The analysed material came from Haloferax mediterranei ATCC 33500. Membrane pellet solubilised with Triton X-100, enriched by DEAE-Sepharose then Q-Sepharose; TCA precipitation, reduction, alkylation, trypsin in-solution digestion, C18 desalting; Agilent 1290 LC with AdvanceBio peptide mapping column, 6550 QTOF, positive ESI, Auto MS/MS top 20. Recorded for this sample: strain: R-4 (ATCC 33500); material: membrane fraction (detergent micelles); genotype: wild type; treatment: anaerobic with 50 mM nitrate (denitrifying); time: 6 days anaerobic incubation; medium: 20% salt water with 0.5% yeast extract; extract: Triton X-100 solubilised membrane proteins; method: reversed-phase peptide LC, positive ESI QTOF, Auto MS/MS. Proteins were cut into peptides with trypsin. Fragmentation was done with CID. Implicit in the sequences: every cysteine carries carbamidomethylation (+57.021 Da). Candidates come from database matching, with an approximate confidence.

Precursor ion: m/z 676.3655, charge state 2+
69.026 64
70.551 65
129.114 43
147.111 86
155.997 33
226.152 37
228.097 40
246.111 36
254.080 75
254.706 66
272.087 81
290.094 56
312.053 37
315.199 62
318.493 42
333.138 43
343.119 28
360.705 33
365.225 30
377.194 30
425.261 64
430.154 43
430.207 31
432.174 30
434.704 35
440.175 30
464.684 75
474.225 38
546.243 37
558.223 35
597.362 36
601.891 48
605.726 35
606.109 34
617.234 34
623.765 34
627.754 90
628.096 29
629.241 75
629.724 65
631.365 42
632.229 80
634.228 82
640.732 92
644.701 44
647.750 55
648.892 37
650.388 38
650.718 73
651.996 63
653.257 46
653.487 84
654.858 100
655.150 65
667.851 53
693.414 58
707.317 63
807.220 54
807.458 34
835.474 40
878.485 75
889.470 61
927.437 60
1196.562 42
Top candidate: DSSAIANPK(carb)IHR
Posterior probability: 25%
Precursor neutral mass: 1350.716 Da
Identified fragments:
272.09 → b3-H2O
878.49 → y7
425.26 → y3
927.44 → b9
693.41 → y5
290.09 → b3
667.85 → parent-NH3++
129.11 → Imm-R
474.23 → b5
807.46 → y6
343.12 → b4-H2O